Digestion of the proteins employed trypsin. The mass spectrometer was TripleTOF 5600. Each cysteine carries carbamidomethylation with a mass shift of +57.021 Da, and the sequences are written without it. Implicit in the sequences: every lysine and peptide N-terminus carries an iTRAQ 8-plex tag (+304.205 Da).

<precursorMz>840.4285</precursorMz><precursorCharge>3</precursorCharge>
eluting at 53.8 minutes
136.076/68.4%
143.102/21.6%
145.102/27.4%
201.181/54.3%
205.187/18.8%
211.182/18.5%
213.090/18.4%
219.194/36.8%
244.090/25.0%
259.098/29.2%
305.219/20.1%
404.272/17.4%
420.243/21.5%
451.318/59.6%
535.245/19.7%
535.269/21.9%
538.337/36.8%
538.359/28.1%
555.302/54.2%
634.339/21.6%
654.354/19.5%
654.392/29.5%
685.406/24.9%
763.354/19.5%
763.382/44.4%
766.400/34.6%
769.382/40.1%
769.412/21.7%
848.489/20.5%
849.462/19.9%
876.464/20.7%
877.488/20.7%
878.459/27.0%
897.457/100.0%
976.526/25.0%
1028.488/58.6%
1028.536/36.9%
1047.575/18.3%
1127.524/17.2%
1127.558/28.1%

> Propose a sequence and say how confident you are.
SYVDQMVTEAQDYFSK (0.99)

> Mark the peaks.
136.076 is Y immonium, 451.318 is y1, 538.359 is y2, 555.302 is b2, 685.406 is y3, 769.412 is b4, 848.489 is y4, 897.457 is b5, 1028.488 is b6, 1127.558 is b7

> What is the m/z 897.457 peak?
That's b5 at m/z 897.457, in other words the first 5 residues (SYVDQ), charge 1+.

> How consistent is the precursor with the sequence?
The theoretical value, m/z 840.4243, yields a relative error of +5.0 ppm.